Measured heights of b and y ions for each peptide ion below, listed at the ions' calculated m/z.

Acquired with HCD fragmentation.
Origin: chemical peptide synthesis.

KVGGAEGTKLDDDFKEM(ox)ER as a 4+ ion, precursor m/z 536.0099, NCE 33
175.119	14	y1+
228.171	6	b2+
304.162	6	y2+
354.671	27	y5++
413.251	4	b5+
428.205	100	y6++
451.197	12	y3+
471.274	4	b10++
481.226	4	y11+++
485.719	14	y7++
528.788	10	b11++
533.915	8	y13+++
542.293	6	b6+
543.232	12	y8++
576.930	4	y14+++
580.240	51	y4+
586.301	8	b12++
599.315	4	b7+
600.609	6	y15+++
600.745	14	y9++
619.616	10	y16+++
638.623	57	y17+++
643.815	27	b13++
657.288	22	y10++
671.646	22	y18+++
700.362	8	b8+
708.334	14	y5+
721.335	8	y11++
771.859	2	y12++
800.370	12	y13++
828.457	4	b9+
855.403	4	y6+
864.891	6	y14++
928.920	2	y16++
957.431	8	y17++

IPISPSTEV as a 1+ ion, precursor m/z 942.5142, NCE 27
211.144	8	b2+
324.228	4	b3+
348.177	4	y3+
411.260	22	b4+
435.209	2	y4+
508.313	3	b5+
532.261	100	y5+
595.345	9	b6+
619.293	53	y6+
696.393	9	b7+
732.377	2	y7+
825.435	25	b8+
829.430	32	y8+

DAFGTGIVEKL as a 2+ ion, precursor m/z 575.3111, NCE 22
132.102	15	y1+
187.071	31	b2+
260.197	31	y2+
334.140	23	b3+
389.239	28	y3+
391.161	8	b4+
482.279	99	y9++
488.308	36	y4+
492.209	12	b5+
509.764	14	b10++
517.798	3	y10++
549.230	3	b6+
601.392	10	y5+
658.413	37	y6+
662.314	23	b7+
759.461	27	y7+
761.383	22	b8+
816.483	100	y8+
890.425	30	b9+
963.551	50	y9+
1018.520	8	b10+
1034.588	3	y10+

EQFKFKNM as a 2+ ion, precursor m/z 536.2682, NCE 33
150.058	45	y1+
258.108	77	b2+
264.101	60	y2+
334.183	6	y5++
392.196	58	y3+
404.721	6	b6++
405.177	13	b3+
407.718	13	y6++
461.743	35	b7++
471.747	17	y7++
533.272	5	b4+
539.265	60	y4+
667.360	65	y5+
680.340	25	b5+
808.435	16	b6+
814.428	100	y6+
922.478	17	b7+

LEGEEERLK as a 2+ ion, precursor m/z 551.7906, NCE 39
147.113	14	y1+
243.134	28	b2+
260.197	3	y2+
300.155	6	b3+
416.298	11	y3+
430.727	9	y7++
495.249	4	y8++
545.341	18	y4+
674.383	24	y5+
803.426	7	y6+
860.447	100	y7+
989.490	35	y8+

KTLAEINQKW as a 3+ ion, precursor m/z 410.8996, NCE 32
205.097	23	y1+
230.150	11	b2+
288.150	1	y4++
333.192	69	y2+
343.234	27	b3+
344.692	2	y5++
414.271	61	b4+
461.251	12	y3+
543.314	100	b5+
575.294	54	y4+
656.398	10	b6+
688.378	5	y5+

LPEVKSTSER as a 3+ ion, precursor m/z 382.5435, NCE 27
175.119	7	y1+
211.144	3	b2+
304.162	2	y2+
340.187	1	b3+
354.188	9	y6++
391.194	11	y3+
403.722	13	y7++
468.243	16	y8++
492.241	10	y4+
516.770	100	y9++
579.273	36	y5+
707.368	19	y6+
806.437	19	y7+
935.479	5	y8+